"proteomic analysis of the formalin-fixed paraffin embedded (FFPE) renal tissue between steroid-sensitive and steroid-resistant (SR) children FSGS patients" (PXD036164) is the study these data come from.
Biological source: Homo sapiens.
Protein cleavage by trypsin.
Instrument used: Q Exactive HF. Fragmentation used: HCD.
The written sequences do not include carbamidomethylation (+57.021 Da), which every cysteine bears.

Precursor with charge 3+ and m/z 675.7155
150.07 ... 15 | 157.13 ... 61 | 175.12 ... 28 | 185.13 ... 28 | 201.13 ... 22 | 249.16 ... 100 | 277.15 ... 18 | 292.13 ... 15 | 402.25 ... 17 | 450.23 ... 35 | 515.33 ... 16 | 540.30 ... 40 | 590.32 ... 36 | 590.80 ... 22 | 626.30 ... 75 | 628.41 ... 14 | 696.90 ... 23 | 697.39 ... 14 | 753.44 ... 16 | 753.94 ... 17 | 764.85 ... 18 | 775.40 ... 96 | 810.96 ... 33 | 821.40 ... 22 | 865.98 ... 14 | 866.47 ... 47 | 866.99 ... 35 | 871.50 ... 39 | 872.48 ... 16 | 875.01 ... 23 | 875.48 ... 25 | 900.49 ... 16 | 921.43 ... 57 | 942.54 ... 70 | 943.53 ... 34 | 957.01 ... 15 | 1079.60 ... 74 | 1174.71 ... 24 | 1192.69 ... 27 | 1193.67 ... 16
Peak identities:
| m/z | ion |
|---|---|
| 175.12 | y1+ +R |
| 402.25 | y3+ +LN |
| 515.33 | y4+ +L |
| 628.41 | y5+ +L |
| 871.50 | y7+ +NE |
| 942.54 | y8+ +A |
| 1079.60 | y9+ +H |
| 540.30 | y9++ |
| 1192.69 | y10+ +L |
| 696.90 | y12++ +SL |
| 753.44 | y13++ +L |
| 810.96 | y14++ +D |
| 277.15 | b2+ +LY |
| 865.98 | y15-H2O++ |
| 866.47 | y15-NH3++ |
| 249.16 | a2+ |
| 201.13 | int. LS |
| 292.13 | int. YQ |
| 753.94 | y13++ isotope |
Potential peptides:
1. LYQDLSLLHANELLLNR [high, 99%]
Mods: none
Elemental formula: C91H149N25O27
Calculated monoisotopic mass: 2024.1055 Da
Intensity explained: 48%
Bonds covered: 12 of 16
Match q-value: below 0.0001
Neutral mass: 2024.125 Da